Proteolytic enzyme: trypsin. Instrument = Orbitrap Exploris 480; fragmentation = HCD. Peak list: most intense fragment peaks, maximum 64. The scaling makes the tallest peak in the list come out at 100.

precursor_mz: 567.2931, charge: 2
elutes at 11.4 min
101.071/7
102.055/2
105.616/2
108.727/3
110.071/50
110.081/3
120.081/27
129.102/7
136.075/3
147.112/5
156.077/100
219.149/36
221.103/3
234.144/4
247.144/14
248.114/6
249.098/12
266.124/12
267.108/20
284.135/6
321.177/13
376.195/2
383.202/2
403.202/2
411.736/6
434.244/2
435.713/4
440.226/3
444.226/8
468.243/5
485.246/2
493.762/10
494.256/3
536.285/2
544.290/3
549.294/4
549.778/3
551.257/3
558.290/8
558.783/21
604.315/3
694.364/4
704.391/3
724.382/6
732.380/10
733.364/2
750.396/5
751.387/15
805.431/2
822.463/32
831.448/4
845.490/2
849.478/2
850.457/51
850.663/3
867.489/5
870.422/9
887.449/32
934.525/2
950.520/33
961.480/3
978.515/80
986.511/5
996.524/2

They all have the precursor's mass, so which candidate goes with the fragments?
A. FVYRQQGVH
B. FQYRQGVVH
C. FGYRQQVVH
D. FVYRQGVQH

Option D, FVYRQGVQH.

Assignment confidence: probable, 90%
Matched peaks:
y1	156.077
y2	284.135
y3	383.202
y4	440.226
y6	724.382
y7	887.449
y7(2+)	444.226
y8	986.511
y8(2+)	493.762
b2	247.144
b5	694.364
b6	751.387
b6(2+)	376.195
b7	850.457
b8	978.515
y2-H2O	266.124
y2-NH3	267.108
y5-NH3	551.257
y7-NH3	870.422
y7-NH3(2+)	435.713
y8-NH3(2+)	485.246
b8-NH3	961.480
a2	219.149
a7	822.463
a8	950.520
precursor-H2O(2+)	558.290
precursor-NH3(2+)	558.783
Imm-Q	101.071
Imm-H	110.071
Imm-F	120.081
Imm-Y	136.075